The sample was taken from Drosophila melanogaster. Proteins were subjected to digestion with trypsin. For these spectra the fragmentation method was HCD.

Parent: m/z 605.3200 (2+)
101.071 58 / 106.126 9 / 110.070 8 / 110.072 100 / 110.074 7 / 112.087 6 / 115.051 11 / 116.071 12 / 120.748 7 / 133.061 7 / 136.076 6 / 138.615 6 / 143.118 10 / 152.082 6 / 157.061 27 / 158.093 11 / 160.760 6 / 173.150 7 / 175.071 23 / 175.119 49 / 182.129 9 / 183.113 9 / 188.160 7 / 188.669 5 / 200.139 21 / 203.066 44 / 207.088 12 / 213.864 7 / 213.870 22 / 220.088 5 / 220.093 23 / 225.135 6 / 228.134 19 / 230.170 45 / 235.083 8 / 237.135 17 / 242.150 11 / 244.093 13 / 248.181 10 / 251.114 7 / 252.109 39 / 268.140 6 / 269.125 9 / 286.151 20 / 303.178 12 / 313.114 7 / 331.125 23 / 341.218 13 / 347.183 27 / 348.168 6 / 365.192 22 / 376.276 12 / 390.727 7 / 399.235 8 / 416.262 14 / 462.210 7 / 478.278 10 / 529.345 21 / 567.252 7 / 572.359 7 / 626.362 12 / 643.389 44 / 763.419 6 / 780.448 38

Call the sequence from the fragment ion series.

Converting the precursor at m/z 605.3200 (2+) to neutral mass gives 1208.625 Da.

Starting from water plus a proton (19.018), the y series reads from the C-terminus:
y1 175.119: +156.101 = R
y2 303.178: +128.059 = Q
y3 416.262: +113.084 = L/I
y4 529.345: +113.083 = L/I
y5 643.389: +114.044 = N
y6 780.448: +137.059 = H
Subtract the last y ion from the whole peptide (MH+): 429.18 = a gap, not read here

b ions read from the N-terminal end; the starting point is a proton (1.007):
b2 203.066: +202.059 = a gap, perhaps A + M, or D + S
b3 331.125: +128.059 = Q
b5 567.252: +236.127 = a gap, perhaps H + V

Joining the ladders at b 331.125 and y 780.448: 99.07 = V

The steps fix {202.059}QVHNLLQR, where a mass stands for residues that they leave open. L is written for L/I.

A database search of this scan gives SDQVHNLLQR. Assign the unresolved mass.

202.059 = SD (calculated 202.059)
Peptide mass: 1208.626 Da (calculated).

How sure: 0.99
Peak labels:
Imm-Q	101.071
Imm-H	110.072
Imm-R-NH3	112.087
y1-NH3	158.093
a2	175.071
y1	175.119
internal-QV-CO	200.139
b2	203.066
internal-QV	228.134
internal-VH	237.135
internal-LQ	242.150
internal-DQ	244.093
internal-HN	252.109
y2-NH3	286.151
y2	303.178
b3-H2O	313.114
b3	331.125
internal-NLL	341.218
internal-QVH	365.192
y6 2+	390.727
y3-NH3	399.235
y3	416.262
internal-HNLL	478.278
y4	529.345
b5	567.252
y5-NH3	626.362
y5	643.389
y6-NH3	763.419
y6	780.448